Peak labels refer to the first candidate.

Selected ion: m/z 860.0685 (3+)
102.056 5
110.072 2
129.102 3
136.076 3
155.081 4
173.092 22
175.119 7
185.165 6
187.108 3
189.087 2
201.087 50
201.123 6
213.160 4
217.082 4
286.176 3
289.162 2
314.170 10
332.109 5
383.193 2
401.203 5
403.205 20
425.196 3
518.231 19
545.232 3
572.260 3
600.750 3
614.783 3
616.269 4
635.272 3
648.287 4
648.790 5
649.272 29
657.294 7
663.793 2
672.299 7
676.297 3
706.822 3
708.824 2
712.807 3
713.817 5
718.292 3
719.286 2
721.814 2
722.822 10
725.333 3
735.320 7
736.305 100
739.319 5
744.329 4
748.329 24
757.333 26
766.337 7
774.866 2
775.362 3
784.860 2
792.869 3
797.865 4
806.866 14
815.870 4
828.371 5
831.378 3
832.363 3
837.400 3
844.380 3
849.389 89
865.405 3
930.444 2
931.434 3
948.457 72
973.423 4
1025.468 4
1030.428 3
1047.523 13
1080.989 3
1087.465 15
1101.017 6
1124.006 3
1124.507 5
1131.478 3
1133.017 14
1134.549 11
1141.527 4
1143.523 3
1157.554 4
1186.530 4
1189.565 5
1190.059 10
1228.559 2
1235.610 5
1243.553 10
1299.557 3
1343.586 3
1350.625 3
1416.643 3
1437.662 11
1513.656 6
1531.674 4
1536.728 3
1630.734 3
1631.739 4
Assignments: 175.119: y1 +R; 289.162: y2 +N; 403.205: y3 +N; 518.231: y4 +D; 649.272: y5 +M; 736.305: y6 +S; 849.389: y7 +L; 425.196: y7 2+; 948.457: y8 +V; 1047.523: y9 +V; 1134.549: y10 +S; 1235.610: y11 +T; 1350.625: y12 +D; 1437.662: y13 +S; 1536.728: y14 +V; 837.400: y15 2+ +H; 1025.468: y18 2+ +M(ox)QT; 1133.017: y20 2+ +SQ; 1189.565: y21 2+ +L; 201.087: b2 +AE; 314.170: b3 +L; 401.203: b4 +S; 676.297: b6 +QM(ox); 1141.527: b10; 1228.559: b11 +S; 614.783: b11 2+; 1343.586: b12 +D; 672.299: b12 2+; 722.822: b13 2+ +T; 1531.674: b14 +S; 766.337: b14 2+; 1630.734: b15 +V; 815.870: b15 2+; 865.405: b16 2+ +V; 718.292: y6-H2O; 831.378: y7-H2O; 832.363: y7-NH3; 930.444: y8-H2O; 931.434: y8-NH3; 1080.989: y19-NH3 2+; 1101.017: y20-CH4SO 2+; 1124.006: y20-H2O 2+; 1157.554: y21-CH4SO 2+; 383.193: b4-H2O; 1124.507: b10-NH3; 713.817: b13-H2O 2+; 1513.656: b14-H2O; 757.333: b14-H2O 2+; 806.866: b15-H2O 2+; 173.092: a2; 286.176: a3; 185.165: internal VL-CO; 187.108: internal VS; 189.087: internal TS; 201.123: internal LS; 213.160: internal VL; 217.082: internal DT; 102.056: Imm-E; 110.072: Imm-H; 1190.059: y21 2+ 13C; 1631.739: b15 13C
Proposed peptides:
  AELSQM(ox)QTHVSDTSVVLSMDNNR - 99%
Modified residues: oxidation on M6
Elemental formula: C103H172N32O41S2
Precursor mass error: +1.5 ppm
Intensity explained: 80%
Cleavages seen: 20 of 22
Residues the ladder does not order: A1-E2, Q7-T8

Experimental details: The sample comes from Homo sapiens. Sample conditions: material: saliva; clinical group: healthy; fraction: 8. Ion dissociation was performed by HCD.